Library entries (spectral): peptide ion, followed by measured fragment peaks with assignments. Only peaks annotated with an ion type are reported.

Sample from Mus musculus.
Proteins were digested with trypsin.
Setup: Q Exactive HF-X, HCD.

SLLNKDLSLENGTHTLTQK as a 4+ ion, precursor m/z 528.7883
147.1129;12 y(1)
173.1288;100 a(2)
183.1132;9 b(2)-H2O
201.1237;26 b(2)
215.1392;7 int TL
243.1429;8 y(6)(3+)
358.1707;4 int NKD
376.2199;7 y(3)
471.2551;7 int LNKD
489.3032;3 y(4)
500.2652;8 y(9)(2+)
555.7820;7 y(10)-H2O(2+)
590.3535;8 y(5)
613.3303;8 b(17)(3+)
664.8459;7 y(12)(2+)
665.3527;9 y(12)(2+) M+1
671.3727;12 b(6)
721.3862;5 y(13)(2+)
727.4106;7 y(6)
778.8989;6 y(14)(2+)
842.9401;5 y(15)(2+)
981.5128;1 y(9)-H2O
982.4930;1 y(9)-NH3
999.5253;7 y(9)
1110.5514;1 y(10)-H2O
1111.5441;2 y(10)-NH3
1128.5685;4 y(10)
1241.6462;1 y(11)
Est. probability: 99%